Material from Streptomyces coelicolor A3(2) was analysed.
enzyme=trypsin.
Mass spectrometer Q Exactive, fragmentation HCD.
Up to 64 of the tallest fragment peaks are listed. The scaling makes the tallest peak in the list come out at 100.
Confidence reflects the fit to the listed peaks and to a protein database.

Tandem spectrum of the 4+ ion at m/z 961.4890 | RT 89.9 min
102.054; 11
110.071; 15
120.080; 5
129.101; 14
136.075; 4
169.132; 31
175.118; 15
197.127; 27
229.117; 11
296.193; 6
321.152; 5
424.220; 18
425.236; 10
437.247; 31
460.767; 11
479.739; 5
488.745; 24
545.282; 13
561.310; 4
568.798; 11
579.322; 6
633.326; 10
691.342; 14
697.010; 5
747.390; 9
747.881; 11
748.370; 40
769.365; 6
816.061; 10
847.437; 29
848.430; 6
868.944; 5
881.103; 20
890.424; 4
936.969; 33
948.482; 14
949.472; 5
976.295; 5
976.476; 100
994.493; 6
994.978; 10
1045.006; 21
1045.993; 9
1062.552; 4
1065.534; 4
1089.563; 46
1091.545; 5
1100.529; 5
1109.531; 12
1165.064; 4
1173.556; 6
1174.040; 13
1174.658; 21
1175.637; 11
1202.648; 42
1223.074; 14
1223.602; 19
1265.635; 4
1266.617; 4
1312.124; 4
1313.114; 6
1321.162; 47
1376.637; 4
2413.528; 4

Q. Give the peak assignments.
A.
102.054	immonium E
110.071	immonium H
120.080	immonium F
136.075	immonium Y
169.132	int. PV-CO
175.118	y1
197.127	int. PV
229.117	int. VE
296.193	int. PVV
321.152	y2-NH3
424.220	b8²⁺
425.236	int. PVVE
437.247	y3
460.767	y7²⁺
479.739	b9-H2O²⁺
488.745	b9²⁺
545.282	b10²⁺
568.798	y9²⁺
633.326	y10²⁺
691.342	b6
697.010	y17³⁺
747.390	y12²⁺
748.370	b7
847.437	b8
881.103	y22³⁺
936.969	y15²⁺
948.482	a9
976.476	b9
994.493	y16²⁺
1045.006	y17²⁺
1089.563	b10
1100.529	y18-NH3²⁺
1165.064	y19-NH3²⁺
1173.556	y19²⁺
1202.648	b11
1223.074	y20²⁺
1223.602	b32³⁺
1265.635	y10
1312.124	y22-H2O²⁺
1321.162	y22²⁺

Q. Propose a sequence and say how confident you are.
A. RQTSFAGVEILPVVEQTDHIEIDESELRVDVYR (prob. 99%)

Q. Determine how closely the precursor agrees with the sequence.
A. Theory gives m/z 961.4944; the error is then -5.7 ppm.

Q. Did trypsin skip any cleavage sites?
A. 2; cleavage was missed after R1 and R28.

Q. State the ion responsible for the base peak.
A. The signal at m/z 976.476 corresponds to b9, namely the first 9 residues (RQTSFAGVE), charge 1+.

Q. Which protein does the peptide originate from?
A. Peptide chain release factor 2 (prfB, Q53915), residues 212 to 244.